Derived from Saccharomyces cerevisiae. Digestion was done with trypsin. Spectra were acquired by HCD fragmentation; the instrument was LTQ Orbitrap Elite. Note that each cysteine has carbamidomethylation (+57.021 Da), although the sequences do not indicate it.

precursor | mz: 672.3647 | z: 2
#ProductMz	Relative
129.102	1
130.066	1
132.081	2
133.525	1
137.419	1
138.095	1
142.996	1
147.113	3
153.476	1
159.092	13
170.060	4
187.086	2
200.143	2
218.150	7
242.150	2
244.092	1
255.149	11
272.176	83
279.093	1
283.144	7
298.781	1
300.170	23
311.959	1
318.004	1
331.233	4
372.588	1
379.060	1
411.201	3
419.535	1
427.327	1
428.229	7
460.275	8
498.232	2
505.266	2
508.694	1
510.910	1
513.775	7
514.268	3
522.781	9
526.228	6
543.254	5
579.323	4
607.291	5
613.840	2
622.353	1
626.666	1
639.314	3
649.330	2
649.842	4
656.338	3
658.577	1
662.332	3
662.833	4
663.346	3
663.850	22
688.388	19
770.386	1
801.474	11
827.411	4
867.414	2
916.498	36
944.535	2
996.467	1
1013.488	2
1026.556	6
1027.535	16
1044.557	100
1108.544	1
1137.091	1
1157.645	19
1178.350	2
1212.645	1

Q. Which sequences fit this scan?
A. WIQDIK(succ)EIAK
Estimated confidence: secure, 99%

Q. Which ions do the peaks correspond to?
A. {"y1-18": 129.102, "y1": 147.113, "W immonium": 159.092, "y2": 218.150, "int IQ": 242.150, "int QD": 244.092, "a2": 272.176, "b2": 300.170, "y3": 331.233, "b3-17": 411.201, "b3": 428.229, "y4": 460.275, "y8-18^2": 513.775, "y8-17^2": 514.268, "y8^2": 522.781, "b4-17": 526.228, "b4": 543.254, "y9^2": 579.323, "b5-17": 639.314, "b5": 656.338, "precursor-17^2": 663.850, "y5": 688.388, "y6": 801.474, "b6-17": 867.414, "y7": 916.498, "b7-17": 996.467, "b7": 1013.488, "y8-18": 1026.556, "y8-17": 1027.535, "y8": 1044.557, "y9": 1157.645}

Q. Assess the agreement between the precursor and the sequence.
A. Error in ppm: +1.2 (calculated m/z 672.3639).